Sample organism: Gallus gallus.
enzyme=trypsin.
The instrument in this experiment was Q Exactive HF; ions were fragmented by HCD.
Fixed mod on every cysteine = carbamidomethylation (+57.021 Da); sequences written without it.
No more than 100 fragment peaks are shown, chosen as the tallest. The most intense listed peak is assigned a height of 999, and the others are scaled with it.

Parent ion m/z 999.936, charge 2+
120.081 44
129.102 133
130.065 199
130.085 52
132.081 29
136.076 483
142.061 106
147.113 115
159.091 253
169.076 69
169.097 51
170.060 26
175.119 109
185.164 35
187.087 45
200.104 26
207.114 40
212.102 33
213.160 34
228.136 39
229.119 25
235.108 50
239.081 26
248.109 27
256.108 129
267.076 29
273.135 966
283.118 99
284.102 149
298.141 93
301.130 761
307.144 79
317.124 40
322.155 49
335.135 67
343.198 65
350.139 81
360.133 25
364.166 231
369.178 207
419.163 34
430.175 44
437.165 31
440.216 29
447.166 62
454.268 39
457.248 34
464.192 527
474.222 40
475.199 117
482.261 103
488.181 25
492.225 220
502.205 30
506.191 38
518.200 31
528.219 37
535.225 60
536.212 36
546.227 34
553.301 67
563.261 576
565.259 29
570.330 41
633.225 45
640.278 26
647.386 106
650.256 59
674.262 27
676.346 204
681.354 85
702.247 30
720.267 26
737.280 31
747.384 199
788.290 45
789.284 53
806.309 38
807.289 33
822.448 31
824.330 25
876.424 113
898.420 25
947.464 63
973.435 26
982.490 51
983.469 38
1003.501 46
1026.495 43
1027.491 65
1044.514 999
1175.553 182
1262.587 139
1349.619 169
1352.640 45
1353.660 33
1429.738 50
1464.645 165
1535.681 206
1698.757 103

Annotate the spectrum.
129.102,y(1)-H2O
130.085,y(1)-NH3
136.076,imm Y
147.113,y(1)
159.091,imm W
169.097,int(PA)
200.104,int(AQ)
207.114,int(YA-CO)
235.108,int(YA)
273.135,a(2)
283.118,b(2)-H2O
284.102,b(2)-NH3
298.141,int(PAE)
301.130,b(2)
307.144,y(2)
364.166,y(3)
369.178,int(PAEA)
437.165,int(YADS)
447.166,b(3)-NH3
464.192,b(3)
475.199,y(4)-NH3
482.261,int(PAEAI)
492.225,y(4)
518.200,b(4)-NH3
535.225,b(4)
536.212,int(WYAD)
553.301,int(PAEAIA)
563.261,y(5)
633.225,b(5)-NH3
650.256,b(5)
676.346,y(6)
720.267,b(6)-NH3
747.384,y(7)
806.309,b(7)-H2O
807.289,b(7)-NH3
876.424,y(8)
947.464,y(9)
1026.495,y(10)-H2O
1027.491,y(10)-NH3
1044.514,y(10)
1175.553,y(11)
1262.587,y(12)
1349.619,y(13)
1464.645,y(14)
1535.681,y(15)
1698.757,y(16)

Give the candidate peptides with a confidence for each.
NWYADSSMPAEAIAQGCK - 99%

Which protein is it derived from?
Alkaline phosphatase (ALPI, A0A8V0Z2E4), residues 187 to 204.

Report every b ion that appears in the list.
b2, b3, b4 and b5.

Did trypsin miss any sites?
None were missed.